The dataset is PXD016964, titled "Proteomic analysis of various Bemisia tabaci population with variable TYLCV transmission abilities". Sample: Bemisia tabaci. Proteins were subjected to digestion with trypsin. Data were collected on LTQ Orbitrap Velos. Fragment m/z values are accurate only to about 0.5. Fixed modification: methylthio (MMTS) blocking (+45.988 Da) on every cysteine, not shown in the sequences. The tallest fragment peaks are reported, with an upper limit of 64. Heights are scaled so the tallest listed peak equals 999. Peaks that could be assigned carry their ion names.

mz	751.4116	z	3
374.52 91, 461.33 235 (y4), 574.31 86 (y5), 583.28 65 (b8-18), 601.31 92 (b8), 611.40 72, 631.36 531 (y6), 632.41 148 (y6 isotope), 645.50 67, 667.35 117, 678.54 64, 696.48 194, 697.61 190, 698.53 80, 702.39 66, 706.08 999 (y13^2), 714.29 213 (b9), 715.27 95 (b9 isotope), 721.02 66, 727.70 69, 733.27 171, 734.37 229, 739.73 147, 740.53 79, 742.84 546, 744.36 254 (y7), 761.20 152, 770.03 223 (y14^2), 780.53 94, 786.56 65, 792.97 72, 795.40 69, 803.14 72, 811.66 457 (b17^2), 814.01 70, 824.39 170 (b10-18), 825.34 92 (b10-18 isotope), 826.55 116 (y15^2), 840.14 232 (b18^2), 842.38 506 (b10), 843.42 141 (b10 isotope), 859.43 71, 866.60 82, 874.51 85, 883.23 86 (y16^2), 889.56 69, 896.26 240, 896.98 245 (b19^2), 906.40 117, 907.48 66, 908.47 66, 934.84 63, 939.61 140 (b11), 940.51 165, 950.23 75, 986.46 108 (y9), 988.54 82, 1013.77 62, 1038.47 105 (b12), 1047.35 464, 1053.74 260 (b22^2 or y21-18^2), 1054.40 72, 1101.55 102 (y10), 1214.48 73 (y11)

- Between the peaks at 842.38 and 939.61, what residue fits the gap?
  The difference is 97.23, which corresponds to proline (P), residue mass 97.05.

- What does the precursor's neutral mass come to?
  Applying (m/z − 1.00728) × 3 yields 2251.213 Da.

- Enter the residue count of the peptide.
  Number of residues: 23.

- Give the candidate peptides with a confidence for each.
  - AGGSSGALLQPVLDNQLGLSNIK | 99%

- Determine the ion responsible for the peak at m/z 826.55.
  The identity of the m/z 826.55 peak is y15^2: the last 15 residues (LQPVLDNQLGLSNIK), charge 2+.